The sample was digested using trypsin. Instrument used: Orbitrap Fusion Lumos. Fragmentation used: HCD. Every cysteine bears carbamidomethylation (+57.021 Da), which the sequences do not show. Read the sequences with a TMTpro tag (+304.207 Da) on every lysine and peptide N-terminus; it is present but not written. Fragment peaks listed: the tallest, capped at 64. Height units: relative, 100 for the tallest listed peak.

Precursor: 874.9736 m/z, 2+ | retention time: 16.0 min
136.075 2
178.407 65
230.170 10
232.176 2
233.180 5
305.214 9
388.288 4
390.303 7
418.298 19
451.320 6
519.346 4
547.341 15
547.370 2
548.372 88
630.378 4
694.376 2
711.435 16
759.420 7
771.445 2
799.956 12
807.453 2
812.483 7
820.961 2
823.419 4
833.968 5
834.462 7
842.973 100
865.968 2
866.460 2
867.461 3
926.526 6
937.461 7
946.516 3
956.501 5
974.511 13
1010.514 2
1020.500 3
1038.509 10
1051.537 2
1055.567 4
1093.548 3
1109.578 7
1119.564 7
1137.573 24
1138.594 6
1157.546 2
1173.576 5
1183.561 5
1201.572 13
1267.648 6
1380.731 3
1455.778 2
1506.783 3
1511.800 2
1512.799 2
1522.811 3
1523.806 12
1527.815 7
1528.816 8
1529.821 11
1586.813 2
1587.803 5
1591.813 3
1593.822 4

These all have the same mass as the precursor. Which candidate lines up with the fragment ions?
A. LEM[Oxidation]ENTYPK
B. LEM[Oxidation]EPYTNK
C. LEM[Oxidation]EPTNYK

Which one? A, LEM[Oxidation]ENTYPK. Matched b and y ions by option: 13 for A, 7 for B and 7 for C.

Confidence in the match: 0.99
Peak assignments:
842.97: p-CH4SO 2+
548.37: y2
1137.57: b7-CH4SO
418.30: b1
711.44: y3
547.34: b2
974.51: b6-CH4SO
1201.57: b7
1038.51: b6
305.21: tag ion
759.42: b4-CH4SO
390.30: a1
812.48: y4
937.46: b5
926.53: y5
451.32: y1
1267.65: y8-CH4SO
1173.58: a7
1183.56: b7-H2O
519.35: a2
630.38: b3-CH4SO
823.42: b4
1055.57: y6
1020.50: b6-H2O
866.46: p-NH3 2+
694.38: b3
136.08: immonium Y
1010.51: a6
865.97: p-H2O 2+